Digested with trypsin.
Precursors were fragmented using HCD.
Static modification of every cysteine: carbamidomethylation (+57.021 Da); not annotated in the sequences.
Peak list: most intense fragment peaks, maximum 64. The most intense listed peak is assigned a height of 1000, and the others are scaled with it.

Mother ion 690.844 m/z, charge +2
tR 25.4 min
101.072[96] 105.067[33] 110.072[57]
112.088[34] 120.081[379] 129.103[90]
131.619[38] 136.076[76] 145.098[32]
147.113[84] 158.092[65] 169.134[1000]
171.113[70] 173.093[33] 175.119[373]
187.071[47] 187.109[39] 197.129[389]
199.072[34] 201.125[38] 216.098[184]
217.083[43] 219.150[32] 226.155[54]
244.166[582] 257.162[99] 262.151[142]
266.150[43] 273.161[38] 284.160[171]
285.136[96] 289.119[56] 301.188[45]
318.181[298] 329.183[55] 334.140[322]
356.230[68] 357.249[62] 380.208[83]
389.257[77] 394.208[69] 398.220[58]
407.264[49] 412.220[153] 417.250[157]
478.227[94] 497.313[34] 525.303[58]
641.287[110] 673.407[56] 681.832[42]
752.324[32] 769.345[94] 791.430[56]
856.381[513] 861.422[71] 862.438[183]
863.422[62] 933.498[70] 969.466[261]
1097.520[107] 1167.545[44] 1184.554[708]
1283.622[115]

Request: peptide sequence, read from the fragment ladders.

The precursor, m/z 690.844 with charge state 2+, has neutral mass 1379.673 Da.

y ladder as read from the C-terminus, with water plus a proton (19.018) as the base:
y1 175.119: +156.101 = R
y2 262.151: +87.032 = S
y4 478.227: +216.076 = a gap consistent with D + T, or E + S
y5 641.287: +163.060 = Y
y6 769.345: +128.058 = Q
y7 856.381: +87.036 = S
y8 969.466: +113.085 = L/I
y9 1097.520: +128.054 = Q
y10 1184.554: +87.034 = S
y11 1283.622: +99.068 = V
From the final y ion to the full peptide (MH+): 97.06 = P

b series | from N-terminus | start H+ (1.007):
b2 197.129: +196.122 = a gap consistent with P + V
b3 284.160: +87.031 = S
b4 412.220: +128.060 = Q
b5 525.303: +113.083 = L/I

The steps fix PVSQLSQY(216.076 Da)SR, where a mass stands for residues that they leave open. Mass does not tell L from I, so L stands for either.

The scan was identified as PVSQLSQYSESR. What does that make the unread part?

The gap of 216.076 is SE, calculated 216.075.
The peptide's calculated mass is 1379.668 Da.

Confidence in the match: near certain
Annotation: {"imm Q": 101.07, "imm R-NH3": 112.09, "imm Y": 136.08, "y1-NH3": 158.09, "a2": 169.13, "y1": 175.12, "int(VS)": 187.11, "b2": 197.13, "int(SE-H2O)": 199.07, "int(LS)": 201.13, "int(SQ)": 216.10, "int(SE)": 217.08, "y2": 262.15, "b3-H2O": 266.15, "b3": 284.16, "int(SQL)": 329.18, "b4-H2O": 394.21, "b4": 412.22, "y4": 478.23, "b5": 525.30, "y5": 641.29, "p-H2O(2+)": 681.83, "y6-NH3": 752.32, "y6": 769.35, "y7": 856.38, "y8": 969.47, "y9": 1097.52, "y10": 1184.55, "y11": 1283.62}